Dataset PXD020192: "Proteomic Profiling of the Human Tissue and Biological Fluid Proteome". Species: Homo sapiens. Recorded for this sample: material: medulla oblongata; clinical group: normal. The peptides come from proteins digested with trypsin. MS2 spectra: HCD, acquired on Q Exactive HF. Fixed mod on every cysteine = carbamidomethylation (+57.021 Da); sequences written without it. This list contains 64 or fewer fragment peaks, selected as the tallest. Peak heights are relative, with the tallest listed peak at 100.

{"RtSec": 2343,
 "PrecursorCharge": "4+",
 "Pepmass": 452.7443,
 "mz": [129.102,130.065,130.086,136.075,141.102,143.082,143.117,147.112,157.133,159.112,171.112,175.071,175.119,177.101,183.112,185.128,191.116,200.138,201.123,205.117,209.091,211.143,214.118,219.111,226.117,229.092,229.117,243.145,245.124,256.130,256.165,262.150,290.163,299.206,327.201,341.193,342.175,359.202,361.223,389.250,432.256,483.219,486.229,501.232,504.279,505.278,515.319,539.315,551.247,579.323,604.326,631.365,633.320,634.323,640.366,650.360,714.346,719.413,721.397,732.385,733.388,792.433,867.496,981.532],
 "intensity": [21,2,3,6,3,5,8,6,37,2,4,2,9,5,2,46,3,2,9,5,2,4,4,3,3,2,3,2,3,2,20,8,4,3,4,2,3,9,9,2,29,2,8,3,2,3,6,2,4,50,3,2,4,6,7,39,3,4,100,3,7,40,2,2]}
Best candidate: NKQDLDINNITTYKK
Confidence: 90%
Could also be: none in contention
Molecular formula: C78H130N22O27 | Theoretical neutral mass: 1806.9476 Da | Precursor error: +0.3 ppm | Backbone bonds with an ion: 8 of 14 | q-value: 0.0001 | From protein: Calbindin (CALB1, P05937) | Residues: 222-236
Peak assignments:
* 129.10 = y1-H2O
* 130.09 = y1-NH3
* 136.08 = immonium Y
* 147.11 = y1
* 177.10 = b3-H2O^2
* 226.12 = b2-NH3
* 243.15 = b2
* 486.23 = b4
* 539.32 = y4
* 640.37 = y5
* 714.35 = b6
* 867.50 = y7
* 981.53 = y8